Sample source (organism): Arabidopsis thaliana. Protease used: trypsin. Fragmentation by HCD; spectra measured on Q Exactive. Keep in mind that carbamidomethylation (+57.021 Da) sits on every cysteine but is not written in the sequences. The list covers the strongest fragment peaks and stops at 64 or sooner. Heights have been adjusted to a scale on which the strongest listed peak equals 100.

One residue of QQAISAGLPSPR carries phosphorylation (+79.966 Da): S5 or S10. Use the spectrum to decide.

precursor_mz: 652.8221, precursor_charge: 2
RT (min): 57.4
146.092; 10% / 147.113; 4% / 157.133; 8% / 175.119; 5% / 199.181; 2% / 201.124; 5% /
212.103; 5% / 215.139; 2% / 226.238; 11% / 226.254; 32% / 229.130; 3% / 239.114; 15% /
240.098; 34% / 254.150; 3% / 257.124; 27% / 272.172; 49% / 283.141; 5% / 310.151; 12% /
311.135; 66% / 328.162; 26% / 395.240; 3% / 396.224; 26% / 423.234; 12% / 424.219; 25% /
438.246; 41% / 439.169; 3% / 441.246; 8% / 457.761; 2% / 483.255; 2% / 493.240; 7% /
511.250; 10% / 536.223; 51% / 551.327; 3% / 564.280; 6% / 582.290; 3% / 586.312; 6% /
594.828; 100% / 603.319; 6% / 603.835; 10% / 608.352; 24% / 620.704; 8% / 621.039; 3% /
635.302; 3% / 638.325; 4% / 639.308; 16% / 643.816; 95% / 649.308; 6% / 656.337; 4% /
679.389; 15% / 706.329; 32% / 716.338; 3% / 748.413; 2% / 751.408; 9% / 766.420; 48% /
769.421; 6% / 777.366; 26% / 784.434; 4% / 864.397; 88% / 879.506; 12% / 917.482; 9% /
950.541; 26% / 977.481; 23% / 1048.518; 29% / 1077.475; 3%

The position is S10, as in QQAISAGLPS[Phospho]PR. y4 at 536.223, y6 at 706.329 and y7 at 777.366: consistent with S10, not with S5.

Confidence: firm
What each peak is: y1 = 175.119, y2 = 272.172, y3 = 439.169, y4 = 536.223, y5 = 649.308, y6 = 706.329, y7 = 777.366, y8 = 864.397, y9 = 977.481, y10 = 1048.518, b2 = 257.124, b3 = 328.162, b4 = 441.246, b7 = 656.337, b8 = 769.421, y4-H3PO4 = 438.246, y5-H3PO4 = 551.327, y6-H3PO4 = 608.352, y7-H3PO4 = 679.389, y8-H3PO4 = 766.420, y9-H3PO4 = 879.506, y10-H3PO4 = 950.541, b2-H2O = 239.114, b2-NH3 = 240.098, b3-H2O = 310.151, b3-NH3 = 311.135, b4-H2O = 423.234, b4-NH3 = 424.219, b5-NH3 = 511.250, b6-NH3 = 582.290, b7-H2O = 638.325, b7-NH3 = 639.308, b8-H2O = 751.408, a2 = 229.130, parent-H3PO4++ = 603.835, parent-H2O++ = 643.816, int IS = 201.124